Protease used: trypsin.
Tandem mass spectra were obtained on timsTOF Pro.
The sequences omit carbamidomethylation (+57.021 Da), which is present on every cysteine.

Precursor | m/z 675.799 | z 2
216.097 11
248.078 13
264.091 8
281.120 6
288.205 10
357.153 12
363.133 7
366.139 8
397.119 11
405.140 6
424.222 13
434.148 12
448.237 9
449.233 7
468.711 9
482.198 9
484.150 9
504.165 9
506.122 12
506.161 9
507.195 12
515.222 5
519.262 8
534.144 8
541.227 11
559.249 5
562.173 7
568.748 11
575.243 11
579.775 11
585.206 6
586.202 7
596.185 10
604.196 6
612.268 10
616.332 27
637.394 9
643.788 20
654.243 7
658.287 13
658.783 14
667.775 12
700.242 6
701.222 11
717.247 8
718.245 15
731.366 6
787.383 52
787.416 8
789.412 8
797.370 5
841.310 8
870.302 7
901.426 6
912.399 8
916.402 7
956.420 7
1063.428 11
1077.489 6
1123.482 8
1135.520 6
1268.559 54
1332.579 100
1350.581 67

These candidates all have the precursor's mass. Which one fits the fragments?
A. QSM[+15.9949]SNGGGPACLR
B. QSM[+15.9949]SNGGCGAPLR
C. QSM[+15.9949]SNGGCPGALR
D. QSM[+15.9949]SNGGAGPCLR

Answer: A

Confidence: 99%
Interpreted peaks: 216.097 [b_2]; 288.205 [y_2]; 363.133 [b_3]; 448.237 [y_3]; 519.262 [y_4]; 559.249 [y_11-H2O(2+)]; 604.196 [b_6-NH3]; 616.332 [y_5]; 718.245 [b_8-NH3]; 787.383 [y_8]; 901.426 [y_9]; 1135.520 [y_11]; 1350.581 [prec]